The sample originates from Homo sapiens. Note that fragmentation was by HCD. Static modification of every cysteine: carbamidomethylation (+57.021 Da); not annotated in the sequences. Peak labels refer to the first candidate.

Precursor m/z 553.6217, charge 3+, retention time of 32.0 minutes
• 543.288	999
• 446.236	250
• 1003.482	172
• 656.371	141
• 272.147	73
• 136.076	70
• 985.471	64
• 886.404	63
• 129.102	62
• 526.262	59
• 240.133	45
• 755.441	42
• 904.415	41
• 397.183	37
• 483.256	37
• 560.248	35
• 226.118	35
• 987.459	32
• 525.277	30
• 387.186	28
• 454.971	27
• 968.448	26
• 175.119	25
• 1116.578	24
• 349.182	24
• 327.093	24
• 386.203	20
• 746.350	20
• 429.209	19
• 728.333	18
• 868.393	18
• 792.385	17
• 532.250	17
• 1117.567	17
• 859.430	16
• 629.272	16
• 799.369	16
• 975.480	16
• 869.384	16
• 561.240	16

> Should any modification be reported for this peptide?
None.

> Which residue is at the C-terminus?
Residue: arginine (R).

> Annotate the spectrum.
m/z 175.119: y1
m/z 349.182: y3
m/z 446.236: y4
m/z 543.288: y5
m/z 272.147: y5++
m/z 656.371: y6
m/z 755.441: y7
m/z 483.256: b4
m/z 904.415: b8
m/z 1003.482: b9
m/z 429.209: y4-NH3
m/z 525.277: y5-H2O
m/z 526.262: y5-NH3
m/z 240.133: b2-H2O
m/z 799.369: b7-H2O
m/z 886.404: b8-H2O
m/z 985.471: b9-H2O
m/z 226.118: internal-PQ
m/z 397.183: internal-PQGN
m/z 560.248: internal-PQGNY
m/z 136.076: Imm-Y

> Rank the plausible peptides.
EKPQGNYSVIPPSSR
Assignment confidence: 99%
Competing matches: none close

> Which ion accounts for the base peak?
At m/z 543.288 the ion is y5, which denotes the last 5 residues (PPSSR), charge 1+.

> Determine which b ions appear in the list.
b4, b8 and b9.

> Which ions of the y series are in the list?
y1, y3, y4, y5, y6 and y7.

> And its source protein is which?
Zinc finger MYM-type protein 5 (ZMYM5, Q9UJ78), residues 90 to 104.